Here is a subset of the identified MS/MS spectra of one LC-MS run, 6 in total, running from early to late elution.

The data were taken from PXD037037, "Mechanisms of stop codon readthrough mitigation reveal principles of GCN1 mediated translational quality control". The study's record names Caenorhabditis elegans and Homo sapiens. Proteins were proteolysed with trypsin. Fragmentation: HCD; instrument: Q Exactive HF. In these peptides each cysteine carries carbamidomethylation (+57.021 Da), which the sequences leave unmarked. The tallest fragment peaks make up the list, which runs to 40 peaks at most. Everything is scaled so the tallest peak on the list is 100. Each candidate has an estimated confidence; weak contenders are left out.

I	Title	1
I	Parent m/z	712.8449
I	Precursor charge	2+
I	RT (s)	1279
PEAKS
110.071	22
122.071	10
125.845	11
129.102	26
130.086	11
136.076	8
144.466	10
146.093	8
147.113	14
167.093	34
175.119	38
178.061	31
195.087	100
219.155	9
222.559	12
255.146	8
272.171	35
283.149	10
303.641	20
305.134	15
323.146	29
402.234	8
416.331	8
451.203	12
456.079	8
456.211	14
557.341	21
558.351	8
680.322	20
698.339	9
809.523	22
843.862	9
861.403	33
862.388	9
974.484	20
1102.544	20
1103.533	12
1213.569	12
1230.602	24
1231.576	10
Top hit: HGQQCLKM(+15.99)PGPR
Reliability: 0.85
Theoretical neutral mass: 1423.6813 Da
Error: -4.2 ppm
Bond coverage: 5 of 11
Annotated peaks: immonium H 110.071; a2 167.093; y1 175.119; b2 195.087; y2-NH3 255.146; y2 272.171; b3-H2O 305.134; b3 323.146; b4 451.203; y8 974.484; y9 1102.544; y10-NH3 1213.569; y10 1230.602

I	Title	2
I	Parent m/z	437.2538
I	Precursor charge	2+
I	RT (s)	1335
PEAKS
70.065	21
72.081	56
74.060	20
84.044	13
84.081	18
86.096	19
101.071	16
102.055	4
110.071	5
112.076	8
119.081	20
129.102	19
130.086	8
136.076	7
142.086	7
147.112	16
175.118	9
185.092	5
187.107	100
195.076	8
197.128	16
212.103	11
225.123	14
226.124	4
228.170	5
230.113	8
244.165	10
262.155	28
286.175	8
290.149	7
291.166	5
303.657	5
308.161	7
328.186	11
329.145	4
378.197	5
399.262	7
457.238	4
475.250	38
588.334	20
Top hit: VSVSEPKK
Reliability: 0.90
Theoretical neutral mass: 872.4967 Da
Error: -4.2 ppm
Bond coverage: 3 of 7
Annotated peaks: immonium P 70.065; immonium V 72.081; immonium E-H2O 84.044; immonium K-NH3 84.081; immonium E 102.055; y1-H2O 129.102; y1-NH3 130.086; y1 147.112; b2 187.107; b3 286.175; y5 588.334

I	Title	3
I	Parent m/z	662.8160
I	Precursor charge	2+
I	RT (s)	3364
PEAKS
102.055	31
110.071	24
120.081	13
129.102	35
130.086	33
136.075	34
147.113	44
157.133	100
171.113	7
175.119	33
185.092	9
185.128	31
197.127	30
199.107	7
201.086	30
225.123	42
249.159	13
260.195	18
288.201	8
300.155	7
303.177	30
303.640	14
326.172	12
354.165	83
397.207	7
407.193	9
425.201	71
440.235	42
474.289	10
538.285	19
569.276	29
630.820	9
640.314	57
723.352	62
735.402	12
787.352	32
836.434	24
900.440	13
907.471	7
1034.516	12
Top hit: (-17.03)-QLEALM(+15.99)AEHQR
Reliability: 0.99
Theoretical neutral mass: 1323.6241 Da
Error: -5.0 ppm
Bond coverage: 9 of 10
Annotated peaks: immonium E 102.055; immonium H 110.071; int. AL-CO 157.133; y1 175.119; int. AL 185.128; a2 197.127; int. EA 201.086; b2 225.123; y2 303.177; a3 326.172; b3 354.165; a4 397.207; b4-H2O 407.193; b4 425.201; y3 440.235; b5 538.285; y4 569.276; precursor-CH4SO^2 630.820; y5 640.314; y6-CH4SO 723.352; y6 787.352; y7-CH4SO 836.434; y7 900.440; y8-CH4SO 907.471

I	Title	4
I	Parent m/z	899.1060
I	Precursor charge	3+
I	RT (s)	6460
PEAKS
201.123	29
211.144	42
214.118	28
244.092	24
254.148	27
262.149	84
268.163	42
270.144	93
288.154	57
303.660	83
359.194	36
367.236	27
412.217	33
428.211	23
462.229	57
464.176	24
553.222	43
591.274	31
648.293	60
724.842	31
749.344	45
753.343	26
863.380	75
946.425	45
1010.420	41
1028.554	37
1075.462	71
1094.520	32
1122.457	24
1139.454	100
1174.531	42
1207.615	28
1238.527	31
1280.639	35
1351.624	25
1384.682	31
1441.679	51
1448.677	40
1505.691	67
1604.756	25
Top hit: SSLAASSSLSSIVGPLVEM(+15.99)NTGEAESR
Reliability: 0.99
Theoretical neutral mass: 2694.3018 Da
Error: -2.1 ppm
Bond coverage: 15 of 26
Annotated peaks: int. SL 201.123; int. PL 211.144; int. VGP 254.148; y2 262.149; int. GPL 268.163; b3-H2O 270.144; b3 288.154; b4 359.194; int. IVGP 367.236; b5-H2O 412.217; y4 462.229; y5 591.274; y6 648.293; y13^2 724.842; y7 749.344; y14^2 753.343; y8 863.380; y9-CH4SO 946.425; y9 1010.420; y10-CH4SO 1075.462; y10-NH3 1122.457; y10 1139.454; y11-CH4SO 1174.531; y11 1238.527; y12 1351.624; y13 1448.677; y14 1505.691; y15 1604.756

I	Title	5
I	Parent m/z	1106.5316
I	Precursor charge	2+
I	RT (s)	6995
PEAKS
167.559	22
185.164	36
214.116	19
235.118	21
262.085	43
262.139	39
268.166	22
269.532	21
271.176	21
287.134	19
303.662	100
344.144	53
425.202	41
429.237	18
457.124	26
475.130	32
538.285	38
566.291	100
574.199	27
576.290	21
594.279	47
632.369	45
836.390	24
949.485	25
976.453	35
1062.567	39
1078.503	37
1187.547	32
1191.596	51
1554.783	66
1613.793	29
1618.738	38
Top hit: LDDIHPFYADLM(+15.99)NILYDK
Reliability: 0.90
Theoretical neutral mass: 2211.0558 Da
Error: -3.2 ppm
Bond coverage: 4 of 17
Annotated peaks: y2 262.139; b3 344.144; y3 425.202; y4 538.285; y13-CH4SO 1554.783

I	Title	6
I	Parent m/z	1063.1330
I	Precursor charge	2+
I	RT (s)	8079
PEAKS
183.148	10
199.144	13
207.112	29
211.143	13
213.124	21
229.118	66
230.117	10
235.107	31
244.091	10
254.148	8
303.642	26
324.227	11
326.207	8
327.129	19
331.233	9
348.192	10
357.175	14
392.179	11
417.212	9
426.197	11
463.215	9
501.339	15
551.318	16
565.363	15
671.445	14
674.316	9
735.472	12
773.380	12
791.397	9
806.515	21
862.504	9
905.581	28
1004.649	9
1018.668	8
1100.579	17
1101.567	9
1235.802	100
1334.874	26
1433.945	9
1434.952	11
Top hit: AYLDQTVVPILLQGLAVLAK
Reliability: 0.99
Theoretical neutral mass: 2124.2558 Da
Error: -2.1 ppm
Bond coverage: 9 of 19
Annotated peaks: int. PI-CO 183.148; int. VV 199.144; a2 207.112; int. PI 211.143; int. LD 229.118; b2 235.107; int. DQ 244.091; int. PIL 324.227; y3 331.233; b3 348.192; int. LDQ 357.175; int. YLD 392.179; b4 463.215; y5 501.339; y7 671.445; b6-H2O 674.316; b7-H2O 773.380; b7 791.397; y12 1235.802; y13 1334.874; y14 1433.945; y14 iso1 1434.952